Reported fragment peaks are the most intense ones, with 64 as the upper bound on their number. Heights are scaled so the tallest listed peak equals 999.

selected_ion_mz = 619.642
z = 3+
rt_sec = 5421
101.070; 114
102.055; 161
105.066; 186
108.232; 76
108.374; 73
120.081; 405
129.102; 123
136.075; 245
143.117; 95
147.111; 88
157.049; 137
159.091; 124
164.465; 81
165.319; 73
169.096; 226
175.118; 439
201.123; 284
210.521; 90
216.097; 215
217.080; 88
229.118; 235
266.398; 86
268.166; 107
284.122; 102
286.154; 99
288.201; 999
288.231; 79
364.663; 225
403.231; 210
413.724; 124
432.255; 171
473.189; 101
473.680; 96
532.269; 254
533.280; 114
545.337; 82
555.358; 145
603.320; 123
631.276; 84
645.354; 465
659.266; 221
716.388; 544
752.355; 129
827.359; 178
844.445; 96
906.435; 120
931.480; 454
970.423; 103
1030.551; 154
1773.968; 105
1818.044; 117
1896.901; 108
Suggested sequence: VEEDWPAVSQALEDIR
Conf.: 0.99
Modified residues: none; Molecular formula: C81H125N21O29; Calculated mass: 1855.8952 Da; Matched intensity: 60%; Cleavages seen: 12 of 15; Measured neutral mass: 1855.904 Da; Residues the ladder does not order: V1-E2, E3-D4, P6-A7
Ions assigned: immonium Q 101.070; immonium E 102.055; immonium W 159.091; internal PA 169.096; y1 175.118; a2 201.123; internal SQ 216.097; b2 229.118; internal PAV 268.166; y2 288.201; y3 403.231; y7-H2O++ 413.724; b4 473.189; y4 532.269; y5 645.354; b5 659.266; y6 716.388; b7 827.359; y7 844.445; y8 931.480; y9 1030.551

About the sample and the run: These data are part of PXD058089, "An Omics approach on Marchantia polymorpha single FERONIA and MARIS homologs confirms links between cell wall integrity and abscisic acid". The origin of the sample is Marchantia polymorpha. Conditions of this sample: run type: fraction series; material: thallus with rhizoids; pooled conditions: Tak-1, Tak-2, Mpfer-1, Mpmri-1; extract: strong cation exchange fractionation; fraction: SCX fraction 5. Digestion enzyme: trypsin. Mass spectrometer Q Exactive Plus, fragmentation HCD.